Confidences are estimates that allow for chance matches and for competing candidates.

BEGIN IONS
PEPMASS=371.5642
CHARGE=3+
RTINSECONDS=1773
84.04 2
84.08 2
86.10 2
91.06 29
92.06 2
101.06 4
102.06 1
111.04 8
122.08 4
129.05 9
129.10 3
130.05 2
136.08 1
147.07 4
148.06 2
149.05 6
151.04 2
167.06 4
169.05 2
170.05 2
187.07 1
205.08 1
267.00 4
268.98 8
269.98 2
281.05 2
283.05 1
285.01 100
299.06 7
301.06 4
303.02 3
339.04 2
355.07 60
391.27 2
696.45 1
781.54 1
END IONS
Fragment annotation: y1 = 148.06, y2 = 205.08, b6 = 696.45, y1-H2O = 130.05, y2-H2O = 187.07, Imm-E-H2O = 84.04, Imm-K-NH3 = 84.08, Imm-L/I = 86.10, Imm-E = 102.06
Potential peptides:
* KALRLNLVGE [90%]
Modifications: none
Calculated mass: 1111.6713 Da
Backbone bonds with an ion: 3 of 9
Taxon: Homo sapiens
Neutral mass: 1111.671 Da
Order not fixed by the main ion series: K1-N6, L7-V8

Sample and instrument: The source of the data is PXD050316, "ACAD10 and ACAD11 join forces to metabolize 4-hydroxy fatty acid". Sample origin: Homo sapiens. The sample: material: cell lysate affinity pull-down; extract: anti-HA pull-down. Proteolysis was carried out with Glu-C. Peptides were fragmented with HCD and the spectra were recorded on Orbitrap Fusion Lumos.